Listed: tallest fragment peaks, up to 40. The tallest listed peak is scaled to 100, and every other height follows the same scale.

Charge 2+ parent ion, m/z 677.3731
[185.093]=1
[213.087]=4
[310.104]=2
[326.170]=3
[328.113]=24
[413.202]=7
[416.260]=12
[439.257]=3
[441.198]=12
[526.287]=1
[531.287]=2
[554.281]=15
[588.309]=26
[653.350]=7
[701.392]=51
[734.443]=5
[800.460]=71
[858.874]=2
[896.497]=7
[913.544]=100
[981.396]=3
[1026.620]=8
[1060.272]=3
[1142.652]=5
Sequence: DPDILVLGDLQR, 99%
Modified residues: none
Monoisotopic mass: 1352.7300 Da
Precursor mass error: +1.2 ppm
Cleavages seen: 8 of 11
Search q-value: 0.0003
From protein: Fe3+-siderophore ABC transporter,substrate binding protein (CMN_00335, A0AAI8ZG53)
Location: 274-285
Taxon: Clavibacter nebraskensis
Observed mass: 1352.732 Da
Stretches of unproven order: D1-P2, L10-R12
Fragment assignments: 185.093: a2 | 213.087: b2 | 310.104: b3-H2O | 326.170: int PDI | 328.113: b3 | 413.202: a4 | 416.260: y3 | 439.257: int PDIL | 441.198: b4 | 526.287: a5 | 531.287: y4 | 554.281: b5 | 588.309: y5 | 653.350: b6 | 701.392: y6 | 800.460: y7 | 913.544: y8 | 1026.620: y9

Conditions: The biological material was derived from Clavibacter nebraskensis NCPPB 2581. Sample conditions: material: bacterial secretome; strain: DOAB232 (weakly aggressive); medium: tomato xylem sap (non-host). Proteins were proteolysed with trypsin. Mass spectrometer used: Q Exactive.